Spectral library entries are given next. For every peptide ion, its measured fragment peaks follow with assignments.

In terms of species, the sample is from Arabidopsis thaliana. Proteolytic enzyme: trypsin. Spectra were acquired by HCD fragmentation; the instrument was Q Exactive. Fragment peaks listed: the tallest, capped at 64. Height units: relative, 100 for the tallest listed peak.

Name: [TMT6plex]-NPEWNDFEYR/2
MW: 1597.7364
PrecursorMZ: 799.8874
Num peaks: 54
112.0889 6 imm R-NH3
116.0725 5
120.0830 22 imm F
136.0780 22 imm Y
158.0954 14 y1-NH3
159.0945 10 imm W
175.1212 40 y1
175.1586 9
187.1818 4
188.1637 8
199.1115 9 internal PE-CO
206.0954 5
226.7203 44
227.1063 12 internal PE
230.0806 6 internal ND
230.1735 100 whole tag
292.3049 4
292.7120 4
316.2210 36 a1
321.1620 12 y2-NH3
338.1873 58 y2
344.2181 67 b1
344.2683 6
416.1628 6 internal WND
420.8163 4
467.2312 5 y3
542.3273 6 a3
570.3159 28 b3
614.3033 54 y4
642.2632 9 internal PEWND
683.0188 5
737.5525 4
756.4001 9 b4
791.3787 8 precursor-NH3^2+
843.3795 9 y6
870.4503 6 b5
968.4426 5 b6-NH3
985.4667 35 b6
986.4832 19 b6 iso1
1029.4601 16 y7
1239.5237 5
1255.5558 42 y9
1257.5886 14
1261.5938 6 b8
1262.6039 8 b8 iso1
1352.5793 5
1369.6083 10
1370.5906 6
1424.6500 7 b9
1440.6464 8
1441.6575 26
1442.6399 23
1443.6471 26
1444.6711 20
Posterior probability: 99%

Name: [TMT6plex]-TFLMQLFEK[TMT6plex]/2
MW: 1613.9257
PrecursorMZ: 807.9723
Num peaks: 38
116.4502 7
173.1486 8
175.1193 10
175.1572 10
188.1588 9
200.6838 7
226.7003 28
226.7319 71
230.1690 100 whole tag
288.2023 51
303.2242 13 a1
315.2589 19
331.2173 23 b1
343.2510 11
376.2717 40 y1
414.2894 26
478.2848 40 b2
505.3206 13 y2
513.3587 23
563.3661 8 a3
591.3707 35 b3
626.4411 20
652.3886 22 y3
722.4084 21 b4
739.4310 9
765.4653 17 y4
797.4808 9
850.4652 30 b5
890.4616 16
893.5189 8 y5
963.5333 12 b6
989.5277 9
1024.5714 16 y6
1137.6532 9 y7
1272.7325 11
1385.7867 8
1457.8224 37
1599.8735 8
Posterior probability: 90%

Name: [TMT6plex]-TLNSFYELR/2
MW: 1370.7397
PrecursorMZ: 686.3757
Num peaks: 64
110.0707 32
112.0858 11 imm R-NH3
116.0702 8
120.0803 46 imm F
136.0750 61 imm Y
156.1121 6
158.0918 18 y1-NH3
159.0906 6
173.1485 10
175.1181 73 y1
175.1549 12
185.1635 13
186.1519 7
188.1577 11
200.1381 9
213.0852 8
213.1588 6
215.1370 6
226.7201 60
230.1426 7
230.1692 100 whole tag
248.1485 7
248.1797 81
271.1740 11 y2-NH3
287.1895 8
288.2017 58 y2
293.1086 6 internal YE
303.2209 13 a1
327.2019 9
331.2159 26 b1
343.2503 7
358.2254 8
365.2354 7
376.2723 21
444.2989 13 b2
471.3117 6
558.3365 14 b3
559.2934 11
575.8549 8
587.3240 11
627.3616 10 b4-H2O
645.3730 27 b4
653.8967 8
664.3724 7
677.8578 11 precursor-NH3^2+
709.4157 6
727.3676 6 y5
764.4464 8 a5
774.4370 7 b5-H2O
792.4402 39 b5
814.4131 13 y6
927.5005 7 a6
928.4565 11 y7
955.5039 18 b6
1041.5248 15 y8
1056.5486 7 a7
1084.5464 26 b7
1085.5323 15 b7 iso1
1142.5757 13
1197.5973 13
1199.5840 7
1213.6252 22
1214.6266 48
1217.6191 39
Posterior probability: 99%

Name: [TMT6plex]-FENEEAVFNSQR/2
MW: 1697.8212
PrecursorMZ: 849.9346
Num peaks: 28
120.0837 23 imm F
175.1228 30 y1
226.7077 100
226.7397 42
230.1749 57 whole tag
259.1403 10
349.2529 20 a1
377.2456 20 b1
430.2619 10
480.0186 9
506.2900 18 b2
651.3232 10 y5
721.3914 14 a4
749.3791 18 b4
821.4321 16 y7
841.4366 19 precursor-NH3^2+
878.4268 26 b5
921.4729 12 a6
949.4684 54 b6
1048.5414 35 b7
1099.0176 13
1193.5841 15 y10
1524.7272 12 b11
1526.7013 14
1540.7362 13
1541.7419 44
1542.7588 52
1543.7426 33
Posterior probability: 99%

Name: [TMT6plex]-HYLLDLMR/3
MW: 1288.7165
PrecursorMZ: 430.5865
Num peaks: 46
110.0728 5 imm H
112.0887 4 imm R-NH3
118.1898 3
120.0831 5
124.6172 3
136.0779 100 imm Y
158.0948 7 y1-NH3
169.1369 4
170.1242 10
173.1527 5
174.0727 6
175.1218 30 y1
175.1596 4
184.1214 8 b1^2+
199.1845 3
201.1276 9 internal LD-CO
226.7045 22
226.7371 17
229.1228 10 internal LD
230.1740 45 whole tag
248.1848 3
251.6559 6
255.8843 3
265.5679 3
265.6567 4 b2^2+
266.8621 3
289.1391 11 y2-NH3
306.1620 7 y2
308.2012 7
339.2418 14 a1
342.2092 4 internal LLD
367.2351 94 b1
376.2820 12
402.2188 4
412.2815 3
419.2505 28 y3
421.2501 3
457.3047 8
502.3092 10 a2
530.3016 41 b2
534.2819 24 y4
643.3890 9 b3
647.3664 25 y5
649.3608 4
760.4608 5
763.7443 3
Posterior probability: 99%